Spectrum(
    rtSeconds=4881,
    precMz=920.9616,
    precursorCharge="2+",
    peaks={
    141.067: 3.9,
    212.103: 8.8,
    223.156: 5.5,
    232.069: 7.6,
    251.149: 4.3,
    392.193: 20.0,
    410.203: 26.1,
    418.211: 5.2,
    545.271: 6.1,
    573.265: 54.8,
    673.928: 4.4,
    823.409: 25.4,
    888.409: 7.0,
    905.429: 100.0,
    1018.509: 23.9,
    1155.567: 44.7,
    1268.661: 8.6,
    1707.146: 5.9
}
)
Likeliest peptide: (fo)-LGPNYLHIPVNC(cam)PYR, probability 40% or another sequence or form, probability 60%
Measured neutral mass: 1839.909 Da
Assignments: 905.429 is y7 | 1018.509 is y8 | 1155.567 is y9 | 1268.661 is y10 | 410.203 is b4 | 573.265 is b5 | 823.409 is b7 | 418.211 is y3-NH3 | 888.409 is y7-NH3 | 392.193 is b4-H2O | 545.271 is a5 | 212.103 is internal-PN | 223.156 is internal-LH-CO | 251.149 is internal-LH

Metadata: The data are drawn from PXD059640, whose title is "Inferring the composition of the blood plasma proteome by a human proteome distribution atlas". Organism(s): Homo sapiens. Digestion of the proteins employed trypsin. Mass spectrometer Q Exactive, fragmentation HCD.